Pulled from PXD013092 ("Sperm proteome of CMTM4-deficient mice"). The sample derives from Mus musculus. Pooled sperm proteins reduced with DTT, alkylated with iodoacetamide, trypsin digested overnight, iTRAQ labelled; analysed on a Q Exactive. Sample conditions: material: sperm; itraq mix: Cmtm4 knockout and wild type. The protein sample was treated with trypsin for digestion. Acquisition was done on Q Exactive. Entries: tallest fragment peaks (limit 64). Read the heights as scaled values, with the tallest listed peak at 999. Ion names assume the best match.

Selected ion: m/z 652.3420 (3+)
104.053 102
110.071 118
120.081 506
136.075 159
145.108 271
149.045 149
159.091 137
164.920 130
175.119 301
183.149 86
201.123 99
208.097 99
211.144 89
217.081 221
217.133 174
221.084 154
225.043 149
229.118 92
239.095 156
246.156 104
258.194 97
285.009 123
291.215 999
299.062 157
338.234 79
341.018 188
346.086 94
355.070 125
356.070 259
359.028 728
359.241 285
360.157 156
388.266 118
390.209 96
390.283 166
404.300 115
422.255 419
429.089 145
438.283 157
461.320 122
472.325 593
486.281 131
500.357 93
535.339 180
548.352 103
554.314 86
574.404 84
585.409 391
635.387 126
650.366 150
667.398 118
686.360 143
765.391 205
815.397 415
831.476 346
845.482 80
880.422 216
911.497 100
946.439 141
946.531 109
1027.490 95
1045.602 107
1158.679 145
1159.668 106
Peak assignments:
y1 +K[+144.1021]: 291.215
y2 +M: 422.255
y3 +L: 535.339
y4 +D: 650.366
y5 +D: 765.391
y6 +D: 880.422
y7 +F: 1027.490
b1 +[+144.1021]-T: 246.156
b2 +I: 359.241
b3 +I: 472.325
b4 +L: 585.409
b6 +MD: 831.476
int(DDD): 346.086
int(LMD): 360.157
immonium M: 104.053
immonium F: 120.081
whole tag: 145.108
Proposed peptide: [+144.1021]-TIILMDPFDDDLMK[+144.1021] (prob. 99%)
Formula: C82[13C]6H143N17[15N]2O26S2
Monoisotopic mass: 1954.0035 Da
Share of listed intensity explained: 42%